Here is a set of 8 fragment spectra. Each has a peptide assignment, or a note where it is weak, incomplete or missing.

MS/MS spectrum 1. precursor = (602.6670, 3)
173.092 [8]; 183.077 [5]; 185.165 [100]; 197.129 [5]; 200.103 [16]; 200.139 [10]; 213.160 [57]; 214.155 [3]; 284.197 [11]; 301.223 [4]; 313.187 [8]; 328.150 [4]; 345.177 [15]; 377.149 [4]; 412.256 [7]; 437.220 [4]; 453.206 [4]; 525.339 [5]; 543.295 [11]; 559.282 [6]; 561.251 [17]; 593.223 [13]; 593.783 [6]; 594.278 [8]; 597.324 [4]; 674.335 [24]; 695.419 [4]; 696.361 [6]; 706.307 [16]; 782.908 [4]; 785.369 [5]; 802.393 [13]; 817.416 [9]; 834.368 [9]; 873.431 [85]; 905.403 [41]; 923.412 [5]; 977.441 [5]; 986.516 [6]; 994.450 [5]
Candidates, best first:
- KLIQDQQEQIQH(+57.02)LK - very low
Ions assigned:
173.092 [8] <unknown>; 183.077 [5] <unknown>; 185.165 [100] <unknown>; 197.129 [5] <unknown>; 200.103 [16] <unknown>; 200.139 [10] <unknown>; 213.160 [57] <unknown>; 214.155 [3] <unknown>; 284.197 [11] <unknown>; 301.223 [4] <unknown>; 313.187 [8] <unknown>; 328.150 [4] <unknown>; 345.177 [15] <unknown>; 377.149 [4] <unknown>; 412.256 [7] <unknown>; 437.220 [4] <unknown>; 453.206 [4] <unknown>; 525.339 [5] <unknown>; 543.295 [11] <unknown>; 559.282 [6] <unknown>; 561.251 [17] <unknown>; 593.223 [13] <unknown>; 593.783 [6] <unknown>; 594.278 [8] <unknown>; 597.324 [4] <unknown>; 674.335 [24] <unknown>; 695.419 [4] <y5+>; 696.361 [6] <unknown>; 706.307 [16] <unknown>; 782.908 [4] <y12++>; 785.369 [5] <unknown>; 802.393 [13] <unknown>; 817.416 [9] <unknown>; 834.368 [9] <unknown>; 873.431 [85] <unknown>; 905.403 [41] <unknown>; 923.412 [5] <unknown>; 977.441 [5] <unknown>; 986.516 [6] <unknown>; 994.450 [5] <unknown>

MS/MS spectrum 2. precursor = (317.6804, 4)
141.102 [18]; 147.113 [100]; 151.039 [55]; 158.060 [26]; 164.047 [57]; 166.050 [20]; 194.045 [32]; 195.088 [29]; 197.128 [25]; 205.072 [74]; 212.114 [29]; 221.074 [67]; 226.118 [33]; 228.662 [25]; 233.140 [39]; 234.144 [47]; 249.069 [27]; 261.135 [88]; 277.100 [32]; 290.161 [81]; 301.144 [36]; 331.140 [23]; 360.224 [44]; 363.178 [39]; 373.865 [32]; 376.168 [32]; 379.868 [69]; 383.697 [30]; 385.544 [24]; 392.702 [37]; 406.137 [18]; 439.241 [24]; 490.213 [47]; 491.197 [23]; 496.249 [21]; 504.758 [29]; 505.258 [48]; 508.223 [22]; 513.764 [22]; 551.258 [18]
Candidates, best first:
- LKEIEH(+57.02)NLSK - low
- LKEIE(+57.02)HNLSK - very low
Ions assigned, assuming the first:
141.102 [18] <unknown>; 147.113 [100] <y1+>; 151.039 [55] <unknown>; 158.060 [26] <unknown>; 164.047 [57] <unknown>; 166.050 [20] <unknown>; 194.045 [32] <unknown>; 195.088 [29] <unknown>; 197.128 [25] <unknown>; 205.072 [74] <unknown>; 212.114 [29] <unknown>; 221.074 [67] <unknown>; 226.118 [33] <unknown>; 228.662 [25] <unknown>; 233.140 [39] <unknown>; 234.144 [47] <y2+>; 249.069 [27] <unknown>; 261.135 [88] <unknown>; 277.100 [32] <unknown>; 290.161 [81] <unknown>; 301.144 [36] <unknown>; 331.140 [23] <unknown>; 360.224 [44] <unknown>; 363.178 [39] <unknown>; 373.865 [32] <unknown>; 376.168 [32] <unknown>; 379.868 [69] <unknown>; 383.697 [30] <y6-H2O++>; 385.544 [24] <y9+++>; 392.702 [37] <y6++>; 406.137 [18] <unknown>; 439.241 [24] <unknown>; 490.213 [47] <unknown>; 491.197 [23] <unknown>; 496.249 [21] <unknown>; 504.758 [29] <y8-H2O++>; 505.258 [48] <unknown>; 508.223 [22] <unknown>; 513.764 [22] <y8++>; 551.258 [18] <internal IEH(+57.02)N>

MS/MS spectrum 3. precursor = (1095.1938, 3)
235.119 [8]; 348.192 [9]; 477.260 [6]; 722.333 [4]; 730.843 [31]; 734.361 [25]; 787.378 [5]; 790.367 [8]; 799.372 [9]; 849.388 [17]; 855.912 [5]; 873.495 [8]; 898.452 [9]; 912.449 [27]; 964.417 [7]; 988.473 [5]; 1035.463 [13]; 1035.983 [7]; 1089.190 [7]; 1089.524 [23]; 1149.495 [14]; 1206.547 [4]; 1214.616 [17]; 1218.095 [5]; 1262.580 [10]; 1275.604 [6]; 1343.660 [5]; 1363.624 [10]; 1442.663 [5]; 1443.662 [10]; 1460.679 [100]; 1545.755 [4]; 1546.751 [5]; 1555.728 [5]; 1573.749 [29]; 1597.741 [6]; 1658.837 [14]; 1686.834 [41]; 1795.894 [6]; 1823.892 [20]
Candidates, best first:
- ALYLQQRPEDETELHPTLNADDQEC(+71.04)KR - very low
Ions assigned:
235.119 [8] <internal HP>; 348.192 [9] <b3+>; 477.260 [6] <y3+>; 722.333 [4] <y12-NH3++>; 730.843 [31] <y12++>; 734.361 [25] <y5+>; 787.378 [5] <b13++>; 790.367 [8] <y13-H2O++>; 799.372 [9] <y13++>; 849.388 [17] <y6+>; 855.912 [5] <y14++>; 873.495 [8] <b7+>; 898.452 [9] <unknown>; 912.449 [27] <b15++>; 964.417 [7] <y7+>; 988.473 [5] <unknown>; 1035.463 [13] <unknown>; 1035.983 [7] <unknown>; 1089.190 [7] <precursor-H2O+++>; 1089.524 [23] <precursor-NH3+++>; 1149.495 [14] <y9+>; 1206.547 [4] <unknown>; 1214.616 [17] <b10+>; 1218.095 [5] <b21++>; 1262.580 [10] <y10+>; 1275.604 [6] <b22++>; 1343.660 [5] <b11+>; 1363.624 [10] <y11+>; 1442.663 [5] <y12-H2O+>; 1443.662 [10] <y12-NH3+>; 1460.679 [100] <y12+>; 1545.755 [4] <a13+>; 1546.751 [5] <a13+ isotope>; 1555.728 [5] <b13-H2O+>; 1573.749 [29] <b13+>; 1597.741 [6] <y13+>; 1658.837 [14] <a14+>; 1686.834 [41] <b14+>; 1795.894 [6] <a15+>; 1823.892 [20] <b15+>

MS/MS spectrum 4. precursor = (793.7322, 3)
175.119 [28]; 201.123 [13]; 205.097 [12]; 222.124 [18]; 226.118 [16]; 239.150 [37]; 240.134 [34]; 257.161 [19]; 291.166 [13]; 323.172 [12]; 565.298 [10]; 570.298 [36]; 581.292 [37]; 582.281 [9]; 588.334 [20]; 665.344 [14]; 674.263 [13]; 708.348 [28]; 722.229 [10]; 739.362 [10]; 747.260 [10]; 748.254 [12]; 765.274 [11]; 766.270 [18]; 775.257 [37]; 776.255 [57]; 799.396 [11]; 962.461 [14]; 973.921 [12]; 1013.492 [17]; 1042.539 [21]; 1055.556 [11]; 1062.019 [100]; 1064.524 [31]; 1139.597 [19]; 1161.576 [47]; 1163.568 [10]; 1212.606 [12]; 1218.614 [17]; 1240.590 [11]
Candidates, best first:
- KQPPQIESFYPPLDEPSIGSK + a sodium ion in place of a proton (+21.982 Da) (site open) - low
Ions assigned:
175.119 [28] <unknown>; 201.123 [13] <internal SI>; 205.097 [12] <unknown>; 222.124 [18] <unknown>; 226.118 [16] <internal QP>; 239.150 [37] <b2-H2O+>; 240.134 [34] <b2-NH3+>; 257.161 [19] <b2+>; 291.166 [13] <y3+>; 323.172 [12] <internal QPP>; 565.298 [10] <internal PPQIE>; 570.298 [36] <unknown>; 581.292 [37] <y11++>; 582.281 [9] <unknown>; 588.334 [20] <y6+>; 665.344 [14] <unknown>; 674.263 [13] <unknown>; 708.348 [28] <y19+++>; 722.229 [10] <unknown>; 739.362 [10] <unknown>; 747.260 [10] <unknown>; 748.254 [12] <unknown>; 765.274 [11] <unknown>; 766.270 [18] <unknown>; 775.257 [37] <unknown>; 776.255 [57] <unknown>; 799.396 [11] <unknown>; 962.461 [14] <unknown>; 973.921 [12] <unknown>; 1013.492 [17] <y18++>; 1042.539 [21] <unknown>; 1055.556 [11] <b9+>; 1062.019 [100] <y19++>; 1064.524 [31] <y10+>; 1139.597 [19] <unknown>; 1161.576 [47] <y11+>; 1163.568 [10] <unknown>; 1212.606 [12] <unknown>; 1218.614 [17] <b10+>; 1240.590 [11] <unknown>

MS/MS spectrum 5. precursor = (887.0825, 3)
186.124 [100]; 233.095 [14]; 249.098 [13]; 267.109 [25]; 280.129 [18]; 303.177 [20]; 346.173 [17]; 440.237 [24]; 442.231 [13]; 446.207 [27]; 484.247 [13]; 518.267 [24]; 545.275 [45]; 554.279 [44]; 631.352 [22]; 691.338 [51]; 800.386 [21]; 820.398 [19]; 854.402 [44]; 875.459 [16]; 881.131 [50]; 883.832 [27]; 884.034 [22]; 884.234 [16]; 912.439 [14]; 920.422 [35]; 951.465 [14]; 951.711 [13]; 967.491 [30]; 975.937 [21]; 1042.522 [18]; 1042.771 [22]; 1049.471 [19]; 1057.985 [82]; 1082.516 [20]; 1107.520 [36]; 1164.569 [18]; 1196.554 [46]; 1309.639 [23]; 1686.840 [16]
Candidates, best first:
- (+57.02)-MEKVFQGTDEQLNDLYHNHQR - low
- MEK(+57.02)VFQGTDEQLNDLYHNHQR - very low
- M(+57.02)EKVFQGTDEQLNDLYHNHQR - very low
Ions assigned, assuming the first:
186.124 [100] <unknown>; 233.095 [14] <unknown>; 249.098 [13] <unknown>; 267.109 [25] <unknown>; 280.129 [18] <unknown>; 303.177 [20] <y2+>; 346.173 [17] <y5++>; 440.237 [24] <y3+>; 442.231 [13] <unknown>; 446.207 [27] <b3+>; 484.247 [13] <y7++>; 518.267 [24] <unknown>; 545.275 [45] <b4+>; 554.279 [44] <y4+>; 631.352 [22] <unknown>; 691.338 [51] <y5+>; 800.386 [21] <unknown>; 820.398 [19] <b6+>; 854.402 [44] <y6+>; 875.459 [16] <unknown>; 881.131 [50] <unknown>; 883.832 [27] <unknown>; 884.034 [22] <unknown>; 884.234 [16] <unknown>; 912.439 [14] <unknown>; 920.422 [35] <y15++>; 951.465 [14] <unknown>; 951.711 [13] <unknown>; 967.491 [30] <y7+>; 975.937 [21] <unknown>; 1042.522 [18] <unknown>; 1042.771 [22] <unknown>; 1049.471 [19] <y17-NH3++>; 1057.985 [82] <y17++>; 1082.516 [20] <y8+>; 1107.520 [36] <y18++>; 1164.569 [18] <unknown>; 1196.554 [46] <y9+>; 1309.639 [23] <y10+>; 1686.840 [16] <unknown>

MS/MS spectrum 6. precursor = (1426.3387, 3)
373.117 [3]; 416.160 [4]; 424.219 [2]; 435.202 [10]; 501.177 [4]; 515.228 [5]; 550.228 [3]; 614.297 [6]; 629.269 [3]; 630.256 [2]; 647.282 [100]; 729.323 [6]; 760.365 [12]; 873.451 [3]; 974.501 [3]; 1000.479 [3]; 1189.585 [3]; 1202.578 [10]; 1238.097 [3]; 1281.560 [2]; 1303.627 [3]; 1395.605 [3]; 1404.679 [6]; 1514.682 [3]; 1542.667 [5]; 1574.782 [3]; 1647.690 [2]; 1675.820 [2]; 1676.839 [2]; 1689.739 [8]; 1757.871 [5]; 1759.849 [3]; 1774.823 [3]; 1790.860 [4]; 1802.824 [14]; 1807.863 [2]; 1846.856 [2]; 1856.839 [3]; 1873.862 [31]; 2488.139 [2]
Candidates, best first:
- LITEENEEEH(+57.02)NFFLAPGTC(+57.02)VVDTGITNSQTLIPDC(+57.02)QK - very low
- (+57.02)-LITEENEEEHNFFLAPGTC(+57.02)VVDTGITNSQTLIPDC(+57.02)QK - very low
- LITE(+57.02)ENEEEHNFFLAPGTC(+57.02)VVDTGITNSQTLIPDC(+57.02)QK - very low
- LITEE(+57.02)NEEEHNFFLAPGTC(+57.02)VVDTGITNSQTLIPDC(+57.02)QK - very low
Ions assigned, assuming the first:
373.117 [3] <internal PDC(+57.02)>; 416.160 [4] <internal PGTC(+57.02)>; 424.219 [2] <unknown>; 435.202 [10] <y3+>; 501.177 [4] <internal PDC(+57.02)Q>; 515.228 [5] <internal PGTC(+57.02)V>; 550.228 [3] <y4+>; 614.297 [6] <internal PGTC(+57.02)VV>; 629.269 [3] <y5-H2O+>; 630.256 [2] <y5-NH3+>; 647.282 [100] <y5+>; 729.323 [6] <unknown>; 760.365 [12] <y6+>; 873.451 [3] <y7+>; 974.501 [3] <y8+>; 1000.479 [3] <unknown>; 1189.585 [3] <y10+>; 1202.578 [10] <y22++>; 1238.097 [3] <y23++>; 1281.560 [2] <b10+>; 1303.627 [3] <y11+>; 1395.605 [3] <b11+>; 1404.679 [6] <y12+>; 1514.682 [3] <a12+>; 1542.667 [5] <b12+>; 1574.782 [3] <y14+>; 1647.690 [2] <unknown>; 1675.820 [2] <y15+>; 1676.839 [2] <unknown>; 1689.739 [8] <b13+>; 1757.871 [5] <unknown>; 1759.849 [3] <unknown>; 1774.823 [3] <a14+>; 1790.860 [4] <y16+>; 1802.824 [14] <b14+>; 1807.863 [2] <unknown>; 1846.856 [2] <unknown>; 1856.839 [3] <b15-NH3+>; 1873.862 [31] <b15+>; 2488.139 [2] <unknown>

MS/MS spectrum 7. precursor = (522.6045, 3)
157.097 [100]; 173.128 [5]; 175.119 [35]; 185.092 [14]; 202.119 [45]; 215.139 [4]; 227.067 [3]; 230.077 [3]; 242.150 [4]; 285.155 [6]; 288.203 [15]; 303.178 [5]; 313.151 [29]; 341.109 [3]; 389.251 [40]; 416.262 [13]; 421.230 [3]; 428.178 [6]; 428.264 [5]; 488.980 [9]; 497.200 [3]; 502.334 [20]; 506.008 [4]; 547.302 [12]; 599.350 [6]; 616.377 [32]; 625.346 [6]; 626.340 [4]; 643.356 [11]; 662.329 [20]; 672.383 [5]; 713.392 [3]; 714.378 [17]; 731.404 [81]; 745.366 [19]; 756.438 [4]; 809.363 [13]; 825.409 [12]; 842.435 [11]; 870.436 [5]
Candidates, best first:
- KWIQSIM(+15.99)DMLQR as its M+1 isotope - high
Ions assigned:
157.097 [100] <unknown>; 173.128 [5] <unknown>; 175.119 [35] <y1+>; 185.092 [14] <unknown>; 202.119 [45] <unknown>; 215.139 [4] <unknown>; 227.067 [3] <unknown>; 230.077 [3] <unknown>; 242.150 [4] <unknown>; 285.155 [6] <unknown>; 288.203 [15] <unknown>; 303.178 [5] <y2+>; 313.151 [29] <unknown>; 341.109 [3] <unknown>; 389.251 [40] <unknown>; 416.262 [13] <y3+>; 421.230 [3] <unknown>; 428.178 [6] <unknown>; 428.264 [5] <b3+>; 488.980 [9] <unknown>; 497.200 [3] <unknown>; 502.334 [20] <unknown>; 506.008 [4] <unknown>; 547.302 [12] <y4+>; 599.350 [6] <unknown>; 616.377 [32] <unknown>; 625.346 [6] <b5-H2O+>; 626.340 [4] <unknown>; 643.356 [11] <b5+>; 662.329 [20] <y5+>; 672.383 [5] <unknown>; 713.392 [3] <unknown>; 714.378 [17] <unknown>; 731.404 [81] <unknown>; 745.366 [19] <y6-CH4SO+>; 756.438 [4] <b6+>; 809.363 [13] <y6+>; 825.409 [12] <unknown>; 842.435 [11] <unknown>; 870.436 [5] <unknown>

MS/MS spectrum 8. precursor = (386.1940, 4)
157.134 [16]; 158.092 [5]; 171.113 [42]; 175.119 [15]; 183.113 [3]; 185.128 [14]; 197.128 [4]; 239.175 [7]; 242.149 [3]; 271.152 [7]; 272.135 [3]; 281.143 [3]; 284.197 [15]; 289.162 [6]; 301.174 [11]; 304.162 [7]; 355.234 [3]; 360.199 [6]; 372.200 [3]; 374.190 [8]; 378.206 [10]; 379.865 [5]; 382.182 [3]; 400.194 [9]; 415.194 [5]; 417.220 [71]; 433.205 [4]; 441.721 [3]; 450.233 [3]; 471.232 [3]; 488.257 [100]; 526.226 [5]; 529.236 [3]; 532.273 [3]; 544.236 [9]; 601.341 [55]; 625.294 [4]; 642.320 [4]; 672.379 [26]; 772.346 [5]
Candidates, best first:
- RNEELKEVE(-18.01)EER - fairly high
Error: -0.8 ppm
Ions assigned:
157.134 [16] <unknown>; 158.092 [5] <y1-NH3+>; 171.113 [42] <unknown>; 175.119 [15] <y1+>; 183.113 [3] <unknown>; 185.128 [14] <unknown>; 197.128 [4] <unknown>; 239.175 [7] <unknown>; 242.149 [3] <unknown>; 271.152 [7] <b2+>; 272.135 [3] <unknown>; 281.143 [3] <unknown>; 284.197 [15] <unknown>; 289.162 [6] <unknown>; 301.174 [11] <unknown>; 304.162 [7] <y2+>; 355.234 [3] <unknown>; 360.199 [6] <unknown>; 372.200 [3] <a3+>; 374.190 [8] <unknown>; 378.206 [10] <unknown>; 379.865 [5] <unknown>; 382.182 [3] <b3-H2O+>; 400.194 [9] <b3+>; 415.194 [5] <y3-H2O+>; 417.220 [71] <unknown>; 433.205 [4] <y3+>; 441.721 [3] <b7-NH3++>; 450.233 [3] <b7++>; 471.232 [3] <unknown>; 488.257 [100] <unknown>; 526.226 [5] <y4-H2O+>; 529.236 [3] <b4+>; 532.273 [3] <unknown>; 544.236 [9] <y4+>; 601.341 [55] <unknown>; 625.294 [4] <b5-NH3+>; 642.320 [4] <b5+>; 672.379 [26] <unknown>; 772.346 [5] <y6+>

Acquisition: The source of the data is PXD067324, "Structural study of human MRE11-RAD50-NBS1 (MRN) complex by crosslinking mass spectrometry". Species sampled: Homo sapiens. Crosslinking mass spectrometry of purified recombinant human MRE11-RAD50-NBS1 (MRN) complex bound to DNA in the presence of ATM, to support cryo-EM structural models of DNA end sensing. One crosslinked gel sample was injected twice with two stepped collision energy settings. The protein sample was treated with trypsin for digestion. The instrument was Orbitrap Exploris 480. Processing: isotope clusters collapsed and converted to charge 1; other peaks left as measured.